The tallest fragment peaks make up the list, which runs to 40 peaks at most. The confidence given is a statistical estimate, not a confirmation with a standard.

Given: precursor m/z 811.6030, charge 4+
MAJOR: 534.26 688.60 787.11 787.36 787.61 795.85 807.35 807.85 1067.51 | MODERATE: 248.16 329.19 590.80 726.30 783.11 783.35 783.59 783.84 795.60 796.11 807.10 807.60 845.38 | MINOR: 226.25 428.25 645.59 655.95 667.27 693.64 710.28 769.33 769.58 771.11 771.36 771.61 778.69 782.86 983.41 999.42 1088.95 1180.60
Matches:
* LGKES[+79.9663]DAEPDRM[+15.9949]EDHQELPENHNVETK [90%]
PTMs: phosphorylation on S5 and oxidation on M12; Formula: C129H204N39O55PS; Calculated monoisotopic mass: 3242.3823 Da; Error: +0.2 ppm; Matched intensity: 82%; Backbone bonds with an ion: 7 of 26; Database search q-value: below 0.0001; Stretches of unproven order: L1-E4, S5-D6, A7-E8, P9-Q16, P19-E25, T26-K27
Ions assigned: y(2) at 248.16, b(4) at 428.25, y(9)(2+) at 534.26, y(10)(2+) at 590.80, b(16)(3+) at 645.59, b(17)(3+) at 688.60, b(6) at 710.28, b(18)(3+) at 726.30, y(19)(3+) at 778.69, parent-H3PO4(4+) at 787.11, parent-H3PO4(4+) M+1 at 787.36, parent-H3PO4(4+) M+2 at 787.61, parent-CH4SO(4+) at 795.60, parent-CH4SO(4+) M+1 at 795.85, parent-CH4SO(4+) M+2 at 796.11, parent-H2O(4+) at 807.10, parent-NH3(4+) at 807.35, parent-NH3(4+) M+1 at 807.60, parent-NH3(4+) M+2 at 807.85, b(17)-H3PO4(2+) at 983.41, b(25)(3+) at 999.42, y(9) at 1067.51, b(18)(2+) at 1088.95, y(10) at 1180.60

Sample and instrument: Sample: Arabidopsis thaliana. Sample conditions: strain: Col-0; genotype: wild type; material: shoot; treatment: abscisic acid (ABA); dose: 50 µM; time: 90 min; extract: phosphopeptide enrichment (HAMMOC). The proteins were cleaved with trypsin. For these measurements the instrument was Q Exactive and fragmentation was done by HCD.